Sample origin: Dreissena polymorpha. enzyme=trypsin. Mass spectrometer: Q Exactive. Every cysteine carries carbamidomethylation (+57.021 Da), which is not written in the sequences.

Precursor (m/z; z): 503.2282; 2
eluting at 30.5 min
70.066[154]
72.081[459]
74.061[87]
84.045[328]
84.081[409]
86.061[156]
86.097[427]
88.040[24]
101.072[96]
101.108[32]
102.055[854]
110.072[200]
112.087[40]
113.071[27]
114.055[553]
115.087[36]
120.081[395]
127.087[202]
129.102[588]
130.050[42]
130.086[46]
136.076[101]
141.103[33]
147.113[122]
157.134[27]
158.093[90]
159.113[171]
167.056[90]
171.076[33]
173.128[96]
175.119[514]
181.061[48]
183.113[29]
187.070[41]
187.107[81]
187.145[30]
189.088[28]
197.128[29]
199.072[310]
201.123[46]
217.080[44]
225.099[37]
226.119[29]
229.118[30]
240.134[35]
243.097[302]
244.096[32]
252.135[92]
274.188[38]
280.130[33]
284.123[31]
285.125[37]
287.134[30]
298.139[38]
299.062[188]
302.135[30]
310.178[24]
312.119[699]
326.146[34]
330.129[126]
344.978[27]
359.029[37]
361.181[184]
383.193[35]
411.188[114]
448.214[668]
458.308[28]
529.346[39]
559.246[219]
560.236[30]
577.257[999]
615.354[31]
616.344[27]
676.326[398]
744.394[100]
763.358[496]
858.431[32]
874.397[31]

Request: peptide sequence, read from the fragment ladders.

Precursor (2+) at m/z 503.2282: neutral mass 1004.442 Da.

We read the y series from the C-terminus, starting from water plus a proton (19.018):
y1 175.119: +156.101 = R
y? 361.181: +186.062 = tentatively W, or A + D, or E + G, order unknown
y? 448.214: +87.033 = S
y? 577.257: +129.043 = E
y? 676.326: +99.069 = V
y? 763.358: +87.032 = S
MH+ minus the last y ion: 242.09 = tentatively N + Q, order unknown

b series read N-terminus first; origin at a proton (1.007):
b1 114.055: +113.048 = A with the terminal +42.01
b2 243.097: +129.042 = E
b3 330.129: +87.032 = S

What the steps support is (+42.01)-AESVES(186.062 Da)R; they leave the rest open.

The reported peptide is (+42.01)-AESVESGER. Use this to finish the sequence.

GE weighs 186.064, for the gap of 186.062.
The whole peptide comes to 1004.441 Da, against 1004.442 measured.

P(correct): 0.99
Peak labels:
immonium V: 72.081
immonium E-H2O: 84.045
a1: 86.061
immonium E: 102.055
immonium R-NH3: 112.087
b1: 114.055
y1-NH3: 158.093
int SV-CO: 159.113
y1: 175.119
int GE: 187.070
int SV: 187.107
int ES-CO: 189.088
int ES-H2O: 199.072
int VE-CO: 201.123
int ES: 217.080
int VE: 229.118
b2: 243.097
y5-H2O 2+: 280.130
y2-NH3: 287.134
a3: 302.135
b3-H2O: 312.119
b3: 330.129
y3: 361.181
b4-H2O: 411.188
y4: 448.214
y5-H2O: 559.246
y5-NH3: 560.236
y5: 577.257
y6: 676.326
y7: 763.358
y8-H2O: 874.397